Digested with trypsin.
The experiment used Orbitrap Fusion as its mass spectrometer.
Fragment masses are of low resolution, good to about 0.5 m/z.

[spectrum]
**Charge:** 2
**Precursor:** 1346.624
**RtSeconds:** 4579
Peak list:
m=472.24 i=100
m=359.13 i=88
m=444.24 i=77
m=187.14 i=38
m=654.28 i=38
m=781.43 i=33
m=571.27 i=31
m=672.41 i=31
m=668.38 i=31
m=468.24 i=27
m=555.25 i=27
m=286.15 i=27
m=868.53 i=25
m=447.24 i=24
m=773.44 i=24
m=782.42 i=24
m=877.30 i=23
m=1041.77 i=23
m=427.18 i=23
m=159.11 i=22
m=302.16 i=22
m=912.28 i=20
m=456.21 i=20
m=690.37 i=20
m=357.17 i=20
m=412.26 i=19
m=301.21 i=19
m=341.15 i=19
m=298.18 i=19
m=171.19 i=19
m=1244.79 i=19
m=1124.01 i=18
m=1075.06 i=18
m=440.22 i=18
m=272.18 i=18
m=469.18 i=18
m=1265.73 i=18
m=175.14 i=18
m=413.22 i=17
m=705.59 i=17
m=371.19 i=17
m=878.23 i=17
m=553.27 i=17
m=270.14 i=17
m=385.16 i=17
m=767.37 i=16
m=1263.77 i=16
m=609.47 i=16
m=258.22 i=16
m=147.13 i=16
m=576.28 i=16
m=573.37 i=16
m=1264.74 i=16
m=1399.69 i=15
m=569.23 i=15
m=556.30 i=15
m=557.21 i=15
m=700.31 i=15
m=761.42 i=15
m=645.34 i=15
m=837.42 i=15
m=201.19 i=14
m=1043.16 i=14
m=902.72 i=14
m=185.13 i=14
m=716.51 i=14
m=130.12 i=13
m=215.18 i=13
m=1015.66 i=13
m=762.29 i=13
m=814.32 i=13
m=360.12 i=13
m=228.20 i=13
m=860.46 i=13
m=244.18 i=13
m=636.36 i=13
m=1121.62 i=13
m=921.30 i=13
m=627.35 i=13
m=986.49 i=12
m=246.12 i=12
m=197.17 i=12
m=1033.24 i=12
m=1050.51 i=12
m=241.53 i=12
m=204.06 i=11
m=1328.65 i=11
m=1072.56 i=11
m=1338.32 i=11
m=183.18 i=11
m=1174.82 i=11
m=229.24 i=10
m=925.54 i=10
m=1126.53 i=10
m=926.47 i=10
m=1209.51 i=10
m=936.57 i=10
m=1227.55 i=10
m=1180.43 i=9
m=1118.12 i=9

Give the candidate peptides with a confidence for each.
{"DADGIVTLTLDDPTGSANVM[Oxidation]NEHYK": "99%"}

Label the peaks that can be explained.
147.13: y1
447.24: y3
576.28: y4
690.37: y5
837.42: y6
936.57: y7
1050.51: y8
1121.62: y9
1265.73: y11
187.14: b2
302.16: b3
359.13: b4
472.24: b5
571.27: b6
672.41: b7
130.12: y1-NH3
341.15: b4-H2O
553.27: b6-H2O
654.28: b7-H2O
767.37: b8-H2O
868.53: b9-H2O
159.11: a2
444.24: a5
360.12: b4 isotope

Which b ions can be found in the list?
b2, b3, b4, b5, b6 and b7.

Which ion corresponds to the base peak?
The ion b5 gives the peak at m/z 472.24; it corresponds to the first 5 residues (DADGI), charge 1+.

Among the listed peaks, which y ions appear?
y1, y3, y4, y5, y6, y7, y8, y9 and y11.